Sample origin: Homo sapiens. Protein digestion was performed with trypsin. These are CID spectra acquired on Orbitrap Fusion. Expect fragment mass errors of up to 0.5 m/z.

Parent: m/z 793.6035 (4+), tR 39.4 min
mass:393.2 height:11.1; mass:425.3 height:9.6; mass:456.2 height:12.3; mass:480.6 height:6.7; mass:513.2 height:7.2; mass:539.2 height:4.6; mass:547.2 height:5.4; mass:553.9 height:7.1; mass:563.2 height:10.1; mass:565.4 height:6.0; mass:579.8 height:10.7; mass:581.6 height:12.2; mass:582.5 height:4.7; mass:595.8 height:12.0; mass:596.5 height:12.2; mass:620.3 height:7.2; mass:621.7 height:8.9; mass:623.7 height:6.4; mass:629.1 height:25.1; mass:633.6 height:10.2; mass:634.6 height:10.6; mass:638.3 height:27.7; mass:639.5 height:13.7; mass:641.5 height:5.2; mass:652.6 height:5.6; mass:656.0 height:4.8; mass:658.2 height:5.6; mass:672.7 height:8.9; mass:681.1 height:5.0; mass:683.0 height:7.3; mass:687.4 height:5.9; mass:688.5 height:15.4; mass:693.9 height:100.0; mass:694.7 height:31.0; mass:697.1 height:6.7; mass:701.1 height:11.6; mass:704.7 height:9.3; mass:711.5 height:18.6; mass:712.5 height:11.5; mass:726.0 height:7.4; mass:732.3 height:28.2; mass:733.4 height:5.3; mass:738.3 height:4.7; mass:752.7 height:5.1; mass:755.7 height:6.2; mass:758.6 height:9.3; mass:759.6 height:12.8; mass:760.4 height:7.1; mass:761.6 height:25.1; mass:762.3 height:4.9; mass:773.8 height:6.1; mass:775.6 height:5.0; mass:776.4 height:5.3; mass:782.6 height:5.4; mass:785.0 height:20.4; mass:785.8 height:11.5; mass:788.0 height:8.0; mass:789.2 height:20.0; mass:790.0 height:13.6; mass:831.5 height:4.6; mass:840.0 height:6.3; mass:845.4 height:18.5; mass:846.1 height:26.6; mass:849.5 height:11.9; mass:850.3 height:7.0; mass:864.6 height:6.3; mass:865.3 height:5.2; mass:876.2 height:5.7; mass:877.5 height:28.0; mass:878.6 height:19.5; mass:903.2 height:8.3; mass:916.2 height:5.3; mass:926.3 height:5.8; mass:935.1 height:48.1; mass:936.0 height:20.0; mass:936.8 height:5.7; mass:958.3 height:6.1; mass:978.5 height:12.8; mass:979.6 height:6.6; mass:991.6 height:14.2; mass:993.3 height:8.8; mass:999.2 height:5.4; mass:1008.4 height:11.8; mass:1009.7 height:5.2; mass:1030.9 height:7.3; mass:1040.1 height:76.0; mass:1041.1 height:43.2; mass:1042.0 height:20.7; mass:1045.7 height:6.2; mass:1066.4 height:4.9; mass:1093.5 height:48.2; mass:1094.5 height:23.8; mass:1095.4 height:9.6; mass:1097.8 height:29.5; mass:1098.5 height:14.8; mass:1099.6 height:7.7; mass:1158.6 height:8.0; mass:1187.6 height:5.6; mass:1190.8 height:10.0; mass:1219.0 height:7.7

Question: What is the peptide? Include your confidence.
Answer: HGVVTSGPGGEDPLDGQM(+15.99)GVSTNSSSHPM(+15.99)SSK
How sure: confident

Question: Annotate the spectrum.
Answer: [(693.9, "y20 3+"), (1040.1, "y20 2+"), (1093.5, "b12"), (935.1, "y18 2+"), (1097.8, "y21 2+"), (732.3, "y21 3+"), (877.5, "y17 2+"), (638.3, "b7"), (1094.5, "b12 13C"), (785.0, "y15 2+"), (711.5, "y14 2+"), (991.6, "y19 2+"), (639.5, "b7 13C"), (978.5, "b11"), (595.8, "b13 2+"), (849.5, "b10"), (393.2, "b4"), (563.2, "b6-H2O"), (1190.8, "y23 2+ or b13"), (425.3, "b10 2+"), (993.3, "y30 3+"), (1219.0, "y24 2+"), (620.3, "b7-H2O"), (850.3, "b10 13C"), (979.6, "b11 13C"), (565.4, "y5"), (738.3, "b16 2+")]

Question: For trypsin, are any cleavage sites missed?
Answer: Missed cleavages: none.

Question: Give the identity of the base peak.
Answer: m/z 693.9 is y20 3+: the last 20 residues (PLDGQMGVSTNSSSHPMSSK), charge 3+.

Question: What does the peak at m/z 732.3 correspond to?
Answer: What appears at m/z 732.3 is y21 3+, namely the last 21 residues (DPLDGQMGVSTNSSSHPMSSK), charge 3+.